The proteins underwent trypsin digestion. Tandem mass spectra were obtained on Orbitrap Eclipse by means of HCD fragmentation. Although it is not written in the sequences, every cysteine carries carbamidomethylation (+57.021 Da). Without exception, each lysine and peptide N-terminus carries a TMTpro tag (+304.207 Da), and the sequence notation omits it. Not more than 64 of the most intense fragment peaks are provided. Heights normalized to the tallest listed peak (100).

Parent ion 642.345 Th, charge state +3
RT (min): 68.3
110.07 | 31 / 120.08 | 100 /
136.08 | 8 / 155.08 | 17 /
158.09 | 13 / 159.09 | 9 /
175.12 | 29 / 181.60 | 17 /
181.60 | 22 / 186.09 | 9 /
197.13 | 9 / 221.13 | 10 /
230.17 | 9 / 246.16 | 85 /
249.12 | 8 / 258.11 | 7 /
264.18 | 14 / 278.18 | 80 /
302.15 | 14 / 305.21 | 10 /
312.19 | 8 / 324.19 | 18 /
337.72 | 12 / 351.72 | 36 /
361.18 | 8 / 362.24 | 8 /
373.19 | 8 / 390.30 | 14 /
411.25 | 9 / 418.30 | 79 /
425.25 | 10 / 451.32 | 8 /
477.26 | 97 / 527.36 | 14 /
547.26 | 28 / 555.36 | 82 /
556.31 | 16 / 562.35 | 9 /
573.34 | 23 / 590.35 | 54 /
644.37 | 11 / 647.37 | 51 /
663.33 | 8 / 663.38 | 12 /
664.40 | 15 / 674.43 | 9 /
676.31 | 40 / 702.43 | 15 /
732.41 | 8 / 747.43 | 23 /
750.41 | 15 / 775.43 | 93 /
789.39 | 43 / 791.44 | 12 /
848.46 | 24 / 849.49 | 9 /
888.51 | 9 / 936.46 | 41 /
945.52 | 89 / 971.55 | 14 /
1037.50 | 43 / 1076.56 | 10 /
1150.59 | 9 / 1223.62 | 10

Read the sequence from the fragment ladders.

The precursor at m/z 642.345 with charge 3+ has a neutral mass of 1924.013 Da.

With water plus a proton (19.018) as the starting point, the y ladder from the C-terminus reads:
y1 175.12: +156.10 = R
y2 246.16: +71.04 = A
y3 361.18: +115.02 = D
y4 547.26: +186.08 = W
y5 676.31: +129.05 = E
y6 789.39: +113.08 = L/I
y7 936.46: +147.07 = F
y8 1037.50: +101.04 = T
y9 1150.59: +113.09 = L/I
Whole peptide (MH+) minus the last y ion: 774.43 = a gap, not read here

From the N-terminus, the b series, with one proton (1.007) as its origin:
b1 362.24: +361.23 = G with the terminal +304.21
b2 477.26: +115.02 = D
b3 590.35: +113.09 = L/I
b4 647.37: +57.02 = G
b5 775.43: +128.06 = Q
b6 888.51: +113.08 = L/I

The match is the peptide GDLGQLTFLEWDAR. Its calculated mass is 1924.002 Da. The ladders do not distinguish L from I.

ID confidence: 99%
Ions assigned:
120.08,imm F
477.26,b2
775.43,b5
246.16,y2
590.35,b3
647.37,b4
1037.50,y8
789.39,y6
936.46,y7
676.31,y5
175.12,y1
547.26,y4
747.43,a5
971.55,b7-H2O
158.09,y1-NH3
221.13,TF-CO internal
305.21,intact tag
159.09,imm W
1150.59,y9
562.35,a3
186.09,GQ internal
888.51,b6
362.24,b1
249.12,TF internal
361.18,y3